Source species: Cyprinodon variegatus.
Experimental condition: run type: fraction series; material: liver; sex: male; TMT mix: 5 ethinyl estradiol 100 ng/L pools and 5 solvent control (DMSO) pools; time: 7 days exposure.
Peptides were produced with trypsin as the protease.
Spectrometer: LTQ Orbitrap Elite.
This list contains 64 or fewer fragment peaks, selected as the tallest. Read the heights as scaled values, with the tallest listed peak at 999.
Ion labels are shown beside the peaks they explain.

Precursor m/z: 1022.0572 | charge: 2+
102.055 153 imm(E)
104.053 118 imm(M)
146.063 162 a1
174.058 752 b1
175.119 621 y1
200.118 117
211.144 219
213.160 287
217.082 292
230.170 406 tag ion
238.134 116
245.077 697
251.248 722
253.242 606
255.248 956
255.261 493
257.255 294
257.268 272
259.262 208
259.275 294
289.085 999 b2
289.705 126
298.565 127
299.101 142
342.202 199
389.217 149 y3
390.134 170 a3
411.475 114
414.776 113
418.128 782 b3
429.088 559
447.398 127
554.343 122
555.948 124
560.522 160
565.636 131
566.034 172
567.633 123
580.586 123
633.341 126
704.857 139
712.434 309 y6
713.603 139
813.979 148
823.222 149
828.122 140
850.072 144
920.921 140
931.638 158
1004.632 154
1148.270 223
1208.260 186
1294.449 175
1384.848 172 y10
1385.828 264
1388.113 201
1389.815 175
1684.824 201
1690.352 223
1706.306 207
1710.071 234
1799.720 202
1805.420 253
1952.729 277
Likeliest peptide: [+42.0106]-MDEIQVESK[+229.1629]PLLVDR
Chance of being right: 99%
Mods: acetylation on the N-terminus and a TMT 6/10/11-plex tag on K9
Molecular formula: C86[13C]4H152N21[15N]O29S
Calculated monoisotopic mass: 2042.0921 Da
Precursor mass error: +3.8 ppm
Matched intensity: 28%